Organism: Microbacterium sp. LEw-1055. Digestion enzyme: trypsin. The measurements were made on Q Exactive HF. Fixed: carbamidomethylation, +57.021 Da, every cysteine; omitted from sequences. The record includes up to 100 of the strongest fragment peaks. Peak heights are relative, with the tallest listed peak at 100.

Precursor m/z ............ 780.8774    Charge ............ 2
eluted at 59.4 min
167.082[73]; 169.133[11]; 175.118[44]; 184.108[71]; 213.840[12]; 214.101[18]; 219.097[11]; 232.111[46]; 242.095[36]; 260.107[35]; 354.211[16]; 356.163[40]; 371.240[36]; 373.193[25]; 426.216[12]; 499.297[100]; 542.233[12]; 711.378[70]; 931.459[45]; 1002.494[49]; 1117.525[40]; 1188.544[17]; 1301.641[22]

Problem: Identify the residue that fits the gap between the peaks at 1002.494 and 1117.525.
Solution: The residue mass of aspartate (D) is 115.027, which matches the gap of 115.031.

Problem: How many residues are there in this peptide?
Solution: The peptide has 15 residues.

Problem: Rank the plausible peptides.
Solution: QMLADAGYPDGAPVR
Assignment confidence: 0.99

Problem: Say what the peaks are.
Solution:
y1 175.118
y3 371.240
y5 499.297
y7 711.378
y9 931.459
y10 1002.494
y11 1117.525
y12 1188.544
y13 1301.641
b2 260.107
b3 373.193
y3-NH3 354.211
b2-H2O 242.095
b3-NH3 356.163
b4-H2O 426.216
b5-NH3 542.233
a2 232.111